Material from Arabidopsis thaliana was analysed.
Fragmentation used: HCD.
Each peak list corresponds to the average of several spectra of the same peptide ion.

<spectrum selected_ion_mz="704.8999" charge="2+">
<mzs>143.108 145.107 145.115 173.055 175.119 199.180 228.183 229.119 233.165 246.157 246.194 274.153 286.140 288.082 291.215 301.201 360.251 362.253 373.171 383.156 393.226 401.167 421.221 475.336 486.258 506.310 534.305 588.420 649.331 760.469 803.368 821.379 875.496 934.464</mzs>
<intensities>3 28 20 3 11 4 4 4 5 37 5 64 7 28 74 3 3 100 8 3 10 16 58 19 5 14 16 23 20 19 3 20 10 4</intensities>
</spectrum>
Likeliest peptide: (+144.10)-EFLN(+0.98)GDLIAK(+144.10)
How sure: 99%
Mods: an iTRAQ 4-plex tag on the N-terminus, deamidation on N4 and an iTRAQ 4-plex tag on K10 | Chemical formula: C59[13C]6H105N13[15N]2O19 | Calculated mass: 1407.7853 Da | Protein match: Photosystem I reaction center subunit III, chloroplastic (PSAF, Q9SHE8) | Species: Arabidopsis thaliana | Residues the ladder does not order: G5-D6
Labelled peaks: 145.107: intact tag; 173.055: int(N(+0.98)G); 229.119: int(LN(+0.98)); 246.157: a1; 274.153: b1; 286.140: int(LN(+0.98)G); 288.082: int(N(+0.98)GD); 291.215: y1; 362.253: y2; 393.226: a2; 401.167: int(LN(+0.98)GD); 421.221: b2; 475.336: y3; 506.310: a3; 534.305: b3; 588.420: y4; 649.331: b4; 760.469: y6; 803.368: b6-H2O; 821.379: b6; 875.496: y7; 934.464: b7